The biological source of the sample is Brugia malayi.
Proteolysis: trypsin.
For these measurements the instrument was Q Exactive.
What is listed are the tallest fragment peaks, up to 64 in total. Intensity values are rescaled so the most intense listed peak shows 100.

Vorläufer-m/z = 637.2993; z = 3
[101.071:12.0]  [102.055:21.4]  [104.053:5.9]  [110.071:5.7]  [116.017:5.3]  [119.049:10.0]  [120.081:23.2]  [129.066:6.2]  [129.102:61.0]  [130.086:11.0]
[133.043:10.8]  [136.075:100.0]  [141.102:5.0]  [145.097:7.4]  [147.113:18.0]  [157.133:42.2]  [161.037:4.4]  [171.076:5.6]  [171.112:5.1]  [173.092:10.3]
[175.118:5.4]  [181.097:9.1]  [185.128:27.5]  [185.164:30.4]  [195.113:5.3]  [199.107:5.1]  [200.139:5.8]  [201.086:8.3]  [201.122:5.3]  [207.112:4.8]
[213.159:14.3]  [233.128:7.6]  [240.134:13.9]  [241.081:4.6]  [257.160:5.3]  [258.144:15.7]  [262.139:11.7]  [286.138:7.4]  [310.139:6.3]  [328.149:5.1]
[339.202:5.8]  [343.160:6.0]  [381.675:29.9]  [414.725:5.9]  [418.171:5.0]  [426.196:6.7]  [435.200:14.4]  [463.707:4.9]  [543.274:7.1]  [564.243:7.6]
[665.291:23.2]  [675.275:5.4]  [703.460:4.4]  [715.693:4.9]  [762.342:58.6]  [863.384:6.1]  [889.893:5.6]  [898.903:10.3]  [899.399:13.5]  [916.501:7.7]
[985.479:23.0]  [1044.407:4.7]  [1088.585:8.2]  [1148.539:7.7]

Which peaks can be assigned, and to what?
y1 +K = 147.113; y3 +C(cam)Q = 435.200; y4 +E = 564.243; y5 +T = 665.291; y6 +P = 762.342; y6²⁺ = 381.675; y14²⁺ = 863.384; y15²⁺ +A = 898.903; b2 +IA = 185.128; b9 = 985.479; b10 +Y = 1148.539; y1-H2O = 129.102; y1-NH3 = 130.086; y2-H2O = 257.160; y2-NH3 = 258.144; y3-NH3 = 418.171; y15-H2O²⁺ = 889.893; a2 = 157.133; int(PT-CO) = 171.112; int(AE-CO) = 173.092; int(PT-H2O) = 181.097; int(PT) = 199.107; int(AE) = 201.086; int(GEV) = 286.138; int(PTE-H2O) = 310.139; int(PTE) = 328.149; imm. Q = 101.071; imm. E = 102.055; imm. C(cam) = 133.043; imm. Y = 136.075; y15²⁺ 13C = 899.399

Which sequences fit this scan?
IAEEKGEVEYPTEC(cam)QK (prob. 99%)

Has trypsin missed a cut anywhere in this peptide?
No cut occurred after K5, so the count is 1.

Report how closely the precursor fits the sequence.
Theoretical m/z = 637.2998, thus error = -0.8 ppm.

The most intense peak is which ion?
For m/z 136.075, the assignment is imm. Y: the immonium ion of tyrosine.

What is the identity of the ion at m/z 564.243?
m/z 564.243 = y4; the last 4 residues (ECQK), charge 1+.